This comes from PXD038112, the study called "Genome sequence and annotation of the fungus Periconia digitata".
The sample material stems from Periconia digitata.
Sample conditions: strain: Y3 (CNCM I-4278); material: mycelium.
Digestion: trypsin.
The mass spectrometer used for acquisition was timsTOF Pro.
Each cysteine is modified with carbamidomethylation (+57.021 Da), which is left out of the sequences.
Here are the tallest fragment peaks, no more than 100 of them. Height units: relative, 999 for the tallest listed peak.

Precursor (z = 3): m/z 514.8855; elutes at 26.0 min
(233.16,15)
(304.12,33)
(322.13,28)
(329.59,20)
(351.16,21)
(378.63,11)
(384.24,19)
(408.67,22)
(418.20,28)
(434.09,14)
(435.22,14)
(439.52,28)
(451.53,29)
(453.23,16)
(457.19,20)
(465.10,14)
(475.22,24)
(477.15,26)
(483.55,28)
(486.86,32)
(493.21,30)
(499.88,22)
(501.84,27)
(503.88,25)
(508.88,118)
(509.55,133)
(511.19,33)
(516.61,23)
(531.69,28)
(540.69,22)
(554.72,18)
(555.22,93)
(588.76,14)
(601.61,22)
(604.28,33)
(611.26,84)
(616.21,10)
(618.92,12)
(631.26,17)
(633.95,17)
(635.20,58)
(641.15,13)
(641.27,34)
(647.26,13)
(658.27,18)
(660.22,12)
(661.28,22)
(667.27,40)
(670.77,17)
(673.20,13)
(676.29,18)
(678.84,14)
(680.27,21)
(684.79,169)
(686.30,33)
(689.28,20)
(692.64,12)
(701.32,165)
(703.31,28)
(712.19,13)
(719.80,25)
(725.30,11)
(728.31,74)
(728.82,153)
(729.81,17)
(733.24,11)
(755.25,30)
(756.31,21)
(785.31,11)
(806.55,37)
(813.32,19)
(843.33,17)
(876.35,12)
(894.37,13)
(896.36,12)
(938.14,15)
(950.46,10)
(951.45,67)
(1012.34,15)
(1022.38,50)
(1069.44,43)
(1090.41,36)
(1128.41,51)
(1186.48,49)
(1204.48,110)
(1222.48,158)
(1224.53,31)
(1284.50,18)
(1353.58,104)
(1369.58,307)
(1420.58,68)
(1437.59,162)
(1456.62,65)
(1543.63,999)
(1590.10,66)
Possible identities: not identified